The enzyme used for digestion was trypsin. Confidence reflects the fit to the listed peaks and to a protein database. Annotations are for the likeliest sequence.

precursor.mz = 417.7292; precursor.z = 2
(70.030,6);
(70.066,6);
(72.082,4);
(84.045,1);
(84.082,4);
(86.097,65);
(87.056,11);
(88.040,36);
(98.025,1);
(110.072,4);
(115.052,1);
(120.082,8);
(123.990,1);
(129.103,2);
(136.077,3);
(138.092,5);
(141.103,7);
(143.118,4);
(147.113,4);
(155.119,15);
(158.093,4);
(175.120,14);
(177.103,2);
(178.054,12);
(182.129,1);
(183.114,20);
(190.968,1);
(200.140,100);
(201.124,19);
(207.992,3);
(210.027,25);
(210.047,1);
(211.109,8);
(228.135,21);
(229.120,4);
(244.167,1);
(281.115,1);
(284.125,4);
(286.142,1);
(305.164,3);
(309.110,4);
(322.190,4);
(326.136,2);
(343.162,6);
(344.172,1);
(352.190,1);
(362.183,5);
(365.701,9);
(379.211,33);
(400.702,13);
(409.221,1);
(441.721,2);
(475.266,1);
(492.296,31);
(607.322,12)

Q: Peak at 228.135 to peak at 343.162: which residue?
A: The gap is 115.027, which matches aspartate (D), residue mass 115.027.

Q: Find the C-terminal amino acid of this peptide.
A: It is arginine (R).

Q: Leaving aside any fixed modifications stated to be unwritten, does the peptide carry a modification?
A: None to report.

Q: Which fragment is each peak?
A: {"a2+": 200.140, "Imm-L/I": 86.097, "Imm-D": 88.040, "y3+": 379.211, "y4+": 492.296, "b2+": 228.135, "internal-LD-CO": 201.124, "y1+": 175.120, "y5+": 607.322, "a1+": 87.056, "Imm-F": 120.082, "b2-NH3+": 211.109, "b3+": 343.162, "y3-NH3+": 362.183, "y1-NH3+": 158.093, "y2+": 322.190, "internal-LD": 229.120, "y2-NH3+": 305.164, "b3-NH3+": 326.136, "y6-NH3++": 352.190, "internal-DIG": 286.142, "y4-NH3+": 475.266}

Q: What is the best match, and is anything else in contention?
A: NLDIGFR
Reliability: 98%
Other candidates: none in contention

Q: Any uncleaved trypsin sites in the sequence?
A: Count: 0.

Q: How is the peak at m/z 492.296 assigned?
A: mz=492.296; ion=y4+; description=the last 4 residues (IGFR), charge 1+

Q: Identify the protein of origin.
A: Outer membrane protein (EGW01_06945, A0A2A6SR89, Helicobacter pylori), residues 223 to 229 (shared; other genes: 38).

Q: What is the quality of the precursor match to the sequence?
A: Referenced to the computed m/z of 417.7271, the error is +5.1 ppm.